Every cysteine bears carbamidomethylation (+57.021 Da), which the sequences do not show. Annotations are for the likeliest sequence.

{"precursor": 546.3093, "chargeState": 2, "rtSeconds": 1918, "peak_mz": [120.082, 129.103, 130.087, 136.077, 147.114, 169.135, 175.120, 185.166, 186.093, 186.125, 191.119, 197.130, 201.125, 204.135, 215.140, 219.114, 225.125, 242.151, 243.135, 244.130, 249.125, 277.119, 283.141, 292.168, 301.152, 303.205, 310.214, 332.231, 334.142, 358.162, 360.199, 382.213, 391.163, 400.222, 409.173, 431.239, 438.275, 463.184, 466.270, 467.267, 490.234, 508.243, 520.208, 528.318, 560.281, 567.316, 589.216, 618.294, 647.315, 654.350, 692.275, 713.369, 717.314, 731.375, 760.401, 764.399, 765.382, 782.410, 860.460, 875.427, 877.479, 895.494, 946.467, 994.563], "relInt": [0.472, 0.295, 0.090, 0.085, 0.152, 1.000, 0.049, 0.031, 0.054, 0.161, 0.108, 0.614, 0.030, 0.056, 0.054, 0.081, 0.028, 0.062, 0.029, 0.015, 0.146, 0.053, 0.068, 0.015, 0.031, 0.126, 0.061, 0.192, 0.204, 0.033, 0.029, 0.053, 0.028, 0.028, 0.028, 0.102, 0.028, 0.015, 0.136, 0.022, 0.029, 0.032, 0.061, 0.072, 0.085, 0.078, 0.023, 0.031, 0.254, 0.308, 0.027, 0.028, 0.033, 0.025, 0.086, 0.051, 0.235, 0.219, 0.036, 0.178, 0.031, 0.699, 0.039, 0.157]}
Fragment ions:
a2 169.14
y8 895.49
b2 197.13
y6 654.35
y1-H2O 129.10
y7-NH3 765.38
y7 782.41
y9 994.56
y1 147.11
y4 466.27
y3 303.21
y1-NH3 130.09
immonium Y 136.08
y5 567.32
int(IQ) 242.15
b3 310.21
y7-H2O 764.40
y8-H2O 877.48
b4 438.28
int(STYG) 409.17
Sequence: PVIQSTYGVK
Certainty: very strong
Modifications: none; Elemental formula: C50H82N12O15; Backbone bonds with an ion: 8 of 9; Protein match: Transcription factor SOX-5 (SOX5, P35711); Residues: 707-716; Taxon: Homo sapiens; Order not shown by the fragments: G8-V9

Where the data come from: organism=Homo sapiens. Which fragmentation method? HCD.